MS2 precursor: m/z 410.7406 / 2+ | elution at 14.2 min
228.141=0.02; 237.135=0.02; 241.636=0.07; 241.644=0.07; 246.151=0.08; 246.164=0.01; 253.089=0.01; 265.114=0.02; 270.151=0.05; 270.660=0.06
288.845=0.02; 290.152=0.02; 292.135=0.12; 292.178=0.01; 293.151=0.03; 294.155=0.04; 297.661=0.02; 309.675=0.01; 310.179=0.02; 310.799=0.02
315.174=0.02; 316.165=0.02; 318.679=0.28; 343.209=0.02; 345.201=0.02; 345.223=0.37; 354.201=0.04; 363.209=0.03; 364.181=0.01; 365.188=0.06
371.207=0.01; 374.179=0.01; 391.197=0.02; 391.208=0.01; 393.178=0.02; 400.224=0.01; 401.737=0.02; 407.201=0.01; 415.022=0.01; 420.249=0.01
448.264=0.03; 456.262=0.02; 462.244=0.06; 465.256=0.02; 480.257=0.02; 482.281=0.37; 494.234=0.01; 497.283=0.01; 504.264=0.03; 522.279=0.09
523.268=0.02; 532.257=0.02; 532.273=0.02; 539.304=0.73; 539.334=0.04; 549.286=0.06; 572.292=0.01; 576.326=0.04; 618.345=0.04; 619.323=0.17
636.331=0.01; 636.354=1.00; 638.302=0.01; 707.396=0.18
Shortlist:
- LAPGHVAR: secure
Modified residues: none
Molecular formula: C36H61N13O9
Calculated monoisotopic mass: 819.4715 Da
Precursor mass error: -5.9 ppm
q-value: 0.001
Protein match: Peptidyl-prolyl cis-trans isomerase (CCNA_01655, A0A0H3C7Y1)
Residues: 26-33
Measured neutral mass: 819.467 Da
Peptide ends: one end was not made by the enzyme
Labelled peaks:
  237.14 int. HV
  241.64 y4++
  246.15 y2
  270.15 y5++
  294.16 int. GHV
  318.68 y6++
  345.22 y3
  354.20 y7++
  365.19 int. GHVA
  391.21 int. PGHV
  401.74 precursor-H2O++
  462.24 int. PGHVA
  465.26 y4-NH3
  482.28 y4
  522.28 y5-NH3
  539.30 y5
  619.32 y6-NH3
  636.35 y6
  707.40 y7

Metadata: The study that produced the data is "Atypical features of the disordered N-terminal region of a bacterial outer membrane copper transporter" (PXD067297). The sample derives from Caulobacter vibrioides NA1000. Sample details: strain: NA1000; medium: PYE. Digestion enzyme: trypsin. The data come from timsTOF Pro.